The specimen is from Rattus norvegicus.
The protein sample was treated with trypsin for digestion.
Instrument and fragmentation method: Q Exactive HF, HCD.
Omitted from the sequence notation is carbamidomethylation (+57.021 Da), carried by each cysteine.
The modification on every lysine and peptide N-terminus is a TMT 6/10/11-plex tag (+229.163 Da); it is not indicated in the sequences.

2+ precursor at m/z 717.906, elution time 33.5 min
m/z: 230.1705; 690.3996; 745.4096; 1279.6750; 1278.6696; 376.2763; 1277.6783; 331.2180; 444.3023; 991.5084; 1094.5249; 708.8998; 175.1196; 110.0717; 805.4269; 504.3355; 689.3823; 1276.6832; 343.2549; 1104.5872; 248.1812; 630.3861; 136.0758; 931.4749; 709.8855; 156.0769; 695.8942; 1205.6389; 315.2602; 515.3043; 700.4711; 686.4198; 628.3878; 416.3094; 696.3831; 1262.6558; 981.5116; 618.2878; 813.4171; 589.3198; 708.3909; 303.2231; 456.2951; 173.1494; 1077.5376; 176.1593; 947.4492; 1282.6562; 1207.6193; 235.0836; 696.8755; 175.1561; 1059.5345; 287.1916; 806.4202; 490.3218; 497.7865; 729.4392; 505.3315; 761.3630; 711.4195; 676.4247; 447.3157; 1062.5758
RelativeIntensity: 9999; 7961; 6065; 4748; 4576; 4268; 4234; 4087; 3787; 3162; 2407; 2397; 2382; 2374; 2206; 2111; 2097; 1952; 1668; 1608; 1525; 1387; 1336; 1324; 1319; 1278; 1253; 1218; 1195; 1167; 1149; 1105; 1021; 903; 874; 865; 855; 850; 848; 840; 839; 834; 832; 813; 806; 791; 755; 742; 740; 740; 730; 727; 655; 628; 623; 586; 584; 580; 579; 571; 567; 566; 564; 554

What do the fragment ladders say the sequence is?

The 2+ precursor at m/z 717.906 corresponds to a neutral mass of 1433.797 Da.

In the y series, reading runs from the C-terminus and begins at water plus a proton (19.018):
y1 376.2763: +357.2585 = K(+229.16)
y2 504.3355: +128.0592 = Q
y 690.3996: +186.0641 = a gap, perhaps W, or A + D, or E + G
y 805.4269: +115.0273 = D
y 991.5084: +186.0815 = W
y 1104.5872: +113.0788 = L/I
Gap between the last y ion and the whole peptide (MH+): 330.22 = T with the terminal +229.16

b series, reading in from the N-terminus, initial value a proton (1.007):
b1 331.2180: +330.2107 = T with the terminal +229.16
b2 444.3023: +113.0843 = L/I
b3 630.3861: +186.0838 = W
b4 745.4096: +115.0235 = D
b 931.4749: +186.0653 = a gap, perhaps W, or A + D, or E + G
b 1059.5345: +128.0596 = Q
Step from the last b ion to MH+ less water: 357.26 = K(+229.16)

Sequence with mass gaps: TLWD<gap 186.0653>QK. L stands for leucine or isoleucine, which have the same mass.

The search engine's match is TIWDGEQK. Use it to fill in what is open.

186.0653 = GE (calculated 186.064)
The whole peptide comes to 1433.792 Da, against 1433.797 measured.

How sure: 0.99
Matched peaks: {"376.28": "y1", "504.34": "y2", "690.40": "y4", "805.43": "y5", "991.51": "y6", "1104.59": "y7", "331.22": "b1", "444.30": "b2", "630.39": "b3", "745.41": "b4", "931.47": "b6", "1059.53": "b7", "303.22": "a1", "416.31": "a2", "708.90": "p-H2O^2", "230.17": "intact tag"}